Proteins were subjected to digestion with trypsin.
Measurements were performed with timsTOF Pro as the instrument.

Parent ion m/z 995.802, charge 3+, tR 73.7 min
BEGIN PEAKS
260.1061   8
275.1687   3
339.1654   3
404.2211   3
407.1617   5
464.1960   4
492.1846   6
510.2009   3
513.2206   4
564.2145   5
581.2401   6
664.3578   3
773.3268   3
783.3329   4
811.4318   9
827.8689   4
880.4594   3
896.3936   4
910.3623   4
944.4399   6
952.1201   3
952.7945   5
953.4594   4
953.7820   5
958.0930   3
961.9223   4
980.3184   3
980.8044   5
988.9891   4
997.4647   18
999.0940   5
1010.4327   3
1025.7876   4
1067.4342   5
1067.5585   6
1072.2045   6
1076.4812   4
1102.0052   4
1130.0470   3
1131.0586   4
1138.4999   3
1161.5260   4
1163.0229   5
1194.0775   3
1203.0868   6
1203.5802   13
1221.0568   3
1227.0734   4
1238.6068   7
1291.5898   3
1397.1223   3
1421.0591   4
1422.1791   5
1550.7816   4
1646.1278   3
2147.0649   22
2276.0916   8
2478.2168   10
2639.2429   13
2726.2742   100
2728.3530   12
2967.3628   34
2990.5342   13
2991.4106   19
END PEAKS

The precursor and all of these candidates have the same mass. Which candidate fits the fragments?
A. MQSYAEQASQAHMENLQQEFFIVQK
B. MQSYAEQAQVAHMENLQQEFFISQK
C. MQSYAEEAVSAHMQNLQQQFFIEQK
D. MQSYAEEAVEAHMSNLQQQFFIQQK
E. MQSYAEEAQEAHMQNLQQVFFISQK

C. Counting the matched b and y ions gives 9 for A, 9 for B, 19 for C, 13 for D and 11 for E.

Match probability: 99%
Ions assigned: b2 = 260.1061; y2 = 275.1687; y3 = 404.2211; b4-H2O = 492.1846; b4 = 510.2009; b5-NH3 = 564.2145; b5 = 581.2401; y5 = 664.3578; b14-H2O++ = 773.3268; y6 = 811.4318; b8 = 910.3623; y24+++ = 952.1201; y16++ = 988.9891; y8 = 1067.5585; y19-NH3++ = 1130.0470; b20++ = 1161.5260; y20-H2O++ = 1194.0775; y20++ = 1203.0868; y20++ iso1 = 1203.5802; y21++ = 1238.6068; b22++ = 1291.5898; y12 = 1550.7816; y18 = 2147.0649; y19 = 2276.0916; y22 = 2639.2429; y23 = 2726.2742